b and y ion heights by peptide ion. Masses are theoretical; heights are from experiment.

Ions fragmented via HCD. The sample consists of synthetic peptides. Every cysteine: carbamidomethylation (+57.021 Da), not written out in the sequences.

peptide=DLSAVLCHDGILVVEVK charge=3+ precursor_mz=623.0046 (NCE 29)
<peaks>
147.1128|0.08 "y1"
229.1183|0.28 "b2"
246.1812|0.08 "y2"
316.1503|0.07 "b3"
375.2238|0.04 "y3"
387.1874|0.03 "b4"
474.2922|0.07 "y4"
486.2558|0.02 "b5"
554.8217|0.07 "y10^2"
573.3607|0.06 "y5"
634.8370|0.13 "y11^2"
686.4447|0.07 "y6"
691.3790|0.24 "y12^2"
697.3608|0.02 "b13^2"
740.9133|0.26 "y13^2"
776.4318|0.25 "y14^2"
819.9478|1.00 "y15^2"
856.5502|0.04 "y8"
971.5771|0.04 "y9"
1068.4779|0.02 "b10"
1108.6361|0.03 "y10"
1268.6667|0.03 "y11"
1393.7144|0.01 "b13"
</peaks>

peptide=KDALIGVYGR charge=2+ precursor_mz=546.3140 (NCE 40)
<peaks>
175.1190|0.21 "y1"
232.1404|0.06 "y2"
244.1292|0.25 "b2"
315.1663|0.15 "b3"
395.2037|0.15 "y3"
428.2504|0.12 "b4"
494.2722|0.10 "y4"
541.3344|0.02 "b5"
551.2936|1.00 "y5"
664.3777|0.82 "y6"
777.4617|0.32 "y7"
848.4988|0.59 "y8"
963.5258|0.60 "y9"
</peaks>

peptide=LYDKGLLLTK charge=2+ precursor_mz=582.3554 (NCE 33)
<peaks>
147.1128|0.50 "y1"
248.1605|0.71 "y2"
277.1547|0.20 "b2"
361.2445|0.24 "y3"
386.7682|0.14 "y7^2"
392.1816|0.16 "b3"
402.2367|0.02 "b7^2"
444.2816|0.25 "y8^2"
474.3286|0.23 "y4"
509.3026|0.04 "b9^2"
520.2766|0.05 "b4"
525.8134|0.74 "y9^2"
577.2980|0.14 "b5"
587.4127|0.07 "y5"
644.4341|0.74 "y6"
690.3821|0.30 "b6"
772.5291|0.41 "y7"
803.4662|0.39 "b7"
887.5560|1.00 "y8"
916.5502|0.13 "b8"
1017.5979|0.01 "b9"
1050.6194|0.24 "y9"
</peaks>

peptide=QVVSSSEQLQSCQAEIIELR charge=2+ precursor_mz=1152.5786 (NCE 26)
<peaks>
175.1190|0.19 "y1"
228.1343|0.29 "b2"
288.2030|0.30 "y2"
327.2027|0.21 "b3"
417.2456|0.57 "y3"
530.3297|0.54 "y4"
643.4138|0.31 "y5"
717.3414|0.05 "b7"
772.4564|0.23 "y6"
843.4935|0.23 "y7"
845.4000|0.16 "b8"
958.4840|0.17 "b9"
971.5520|0.16 "y8"
989.4810|0.15 "y17^2"
1039.0151|0.06 "y18^2"
1086.5426|0.15 "b10"
1131.5826|0.37 "y9"
1218.6147|1.00 "y10"
1346.6732|0.91 "y11"
1459.7573|0.52 "y12"
1716.8585|0.07 "y14"
1803.8905|0.14 "y15"
1890.9226|0.07 "y16"
1977.9546|0.21 "y17"
</peaks>

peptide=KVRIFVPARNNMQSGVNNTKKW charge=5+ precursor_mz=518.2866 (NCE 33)
<peaks>
205.0972|1.00 "y1"
281.6710|0.07 "y4^2"
322.7158|0.30 "b5^2"
333.1921|0.41 "y2"
338.6925|0.09 "y5^2"
372.2500|0.36 "b6^2"
384.2718|0.05 "b3"
395.7140|0.20 "y6^2"
432.5947|0.09 "b11^3"
445.2481|0.09 "y7^2"
461.2871|0.18 "y3"
473.7589|0.11 "y8^2"
476.2748|0.11 "b12^3"
497.3558|0.05 "b4"
517.2749|0.32 "y9^2"
518.9611|0.23 "b13^3"
547.9717|0.09 "b14^3"
562.3348|0.16 "y4"
581.3042|0.07 "y10^2"
583.2934|0.05 "y15^3"
615.6443|0.64 "y16^3"
644.4243|0.27 "b5"
648.3884|0.39 "b11^2"
676.3777|0.16 "y5"
713.9086|0.34 "b12^2"
743.4927|0.18 "b6"
752.4112|0.05 "b20^3"
777.9379|0.11 "b13^2"
790.4206|0.25 "y6"
849.9647|0.25 "b15^2"
946.5105|0.05 "y8"
1033.5425|0.09 "y9"
</peaks>

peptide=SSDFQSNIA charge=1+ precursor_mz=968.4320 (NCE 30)
<peaks>
175.0713|0.08 "b2"
203.1390|0.08 "y2"
290.0983|1.00 "b3"
317.1819|0.02 "y3"
404.2140|0.03 "y4"
437.1667|0.56 "b4"
532.2725|0.05 "y5"
565.2253|0.52 "b5"
652.2573|0.26 "b6"
766.3002|0.22 "b7"
879.3843|0.42 "b8"
</peaks>

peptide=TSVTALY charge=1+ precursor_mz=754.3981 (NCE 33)
<peaks>
182.0812|0.17 "y1"
189.0870|0.58 "b2"
288.1554|0.65 "b3"
295.1652|1.00 "y2"
366.2024|0.08 "y3"
389.2031|0.56 "b4"
460.2402|0.71 "b5"
467.2500|0.08 "y4"
573.3243|0.31 "b6"
</peaks>

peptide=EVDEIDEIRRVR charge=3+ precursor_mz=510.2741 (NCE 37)
<peaks>
175.1190|0.22 "y1"
215.6479|0.01 "y3^2"
229.1183|0.09 "b2"
274.1874|0.09 "y2"
293.6984|0.02 "y4^2"
344.1452|0.03 "b3"
350.2405|0.27 "y5^2"
414.7617|0.55 "y6^2"
430.2885|0.04 "y3"
472.2752|0.42 "y7^2"
473.1878|0.02 "b4"
528.8173|0.50 "y8^2"
593.3386|0.49 "y9^2"
650.8521|1.00 "y10^2"
700.3862|0.09 "y11^2"
</peaks>

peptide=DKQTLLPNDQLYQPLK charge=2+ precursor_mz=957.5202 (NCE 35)
<peaks>
147.1128|0.23 "y1"
244.1292|0.40 "b2"
260.1969|0.17 "y2"
357.2496|0.93 "y3"
372.1878|0.45 "b3"
473.2354|0.23 "b4"
586.3195|0.36 "b5"
608.3220|0.04 "y10^2"
648.3715|0.24 "y5"
699.4036|0.31 "b6"
761.4556|0.10 "y6"
889.5142|0.12 "y7"
1004.5411|0.05 "y8"
1025.5262|0.01 "b9"
1118.5841|0.06 "y9"
1153.5848|0.02 "b10"
1215.6368|1.00 "y10"
1266.6688|0.02 "b11"
1328.7208|0.19 "y11"
1441.8049|0.03 "y12"
</peaks>

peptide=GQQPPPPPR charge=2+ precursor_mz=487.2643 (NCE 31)
<peaks>
175.1190|0.05 "y1"
186.0873|0.23 "b2"
233.6423|0.07 "y4^2"
272.1717|0.03 "y2"
282.1686|0.27 "y5^2"
314.1459|0.14 "b3"
330.6950|0.42 "y6^2"
369.2245|0.08 "y3"
466.2773|0.19 "y4"
563.3300|0.35 "y5"
660.3828|1.00 "y6"
788.4413|0.09 "y7"
</peaks>

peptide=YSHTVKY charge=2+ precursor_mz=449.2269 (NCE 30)
<peaks>
182.0812|1.00 "y1"
245.1082|0.04 "b4^2"
251.1026|0.23 "b2"
310.1761|0.39 "y2"
324.1792|0.94 "y5^2"
358.6899|0.48 "b6^2"
367.6952|0.71 "y6^2"
388.1616|0.28 "b3"
409.2445|0.10 "y3"
489.2092|0.35 "b4"
510.2922|0.28 "y4"
588.2776|0.29 "b5"
647.3511|0.31 "y5"
716.3726|0.18 "b6"
734.3832|0.56 "y6"
</peaks>

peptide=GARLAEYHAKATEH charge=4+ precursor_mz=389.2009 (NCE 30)
<peaks>
129.0659|0.06 "b2"
143.0871|0.08 "b3^2"
156.0768|1.00 "y1"
229.1057|0.02 "y4^2"
235.1477|0.05 "b5^2"
265.1366|0.06 "y7^3"
285.1194|0.09 "y2"
285.1670|0.68 "b3"
319.4910|0.12 "y8^3"
328.6718|0.09 "y6^2"
386.1670|0.16 "y3"
397.2012|0.65 "y7^2"
398.2510|0.23 "b4"
449.7301|0.05 "b8^2"
457.2041|0.29 "y4"
469.2881|0.33 "b5"
475.9126|0.15 "y12^3"
478.7329|0.27 "y8^2"
485.2487|0.04 "b9^2"
499.5917|0.21 "y13^3"
543.2542|0.15 "y9^2"
578.7727|0.10 "y10^2"
585.2991|0.19 "y5"
598.3307|0.36 "b6"
656.3362|0.34 "y6"
761.3940|0.09 "b7"
793.3951|0.08 "y7"
</peaks>

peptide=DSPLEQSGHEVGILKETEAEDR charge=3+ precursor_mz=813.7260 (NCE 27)
<peaks>
175.1190|0.25 "y1"
203.0663|0.07 "b2"
290.1459|0.21 "y2"
300.1190|0.14 "b3"
413.2031|0.18 "b4"
419.1885|0.04 "y3"
489.2303|0.21 "y8^2"
490.2256|0.14 "y4"
542.2457|0.14 "b5"
545.7724|0.14 "y9^2"
618.7782|0.04 "b12^2"
619.2682|0.11 "y5"
630.8251|0.18 "y11^2"
670.3043|0.14 "b6"
680.3594|0.11 "y12^2"
720.3159|0.32 "y6"
744.8807|0.14 "y13^2"
813.4101|1.00 "y14^2"
841.9208|0.39 "y15^2"
849.3585|0.64 "y7"
860.4310|0.07 "b16^2"
885.4368|0.86 "y16^2"
949.4661|0.61 "y17^2"
951.4166|0.04 "b9"
977.4534|0.43 "y8"
1013.9874|1.00 "y18^2"
1070.5294|0.36 "y19^2"
1075.5160|0.07 "b20^2"
1080.4592|0.04 "b10"
1090.5375|0.25 "y9"
1119.0559|0.32 "y20^2"
1133.0295|0.04 "b21^2"
1179.5277|0.07 "b11"
1203.6216|0.04 "y10"
1236.5491|0.14 "b12"
1260.6431|0.18 "y11"
1349.6332|0.14 "b13"
1359.7114|0.07 "y12"
1462.7173|0.11 "b14"
</peaks>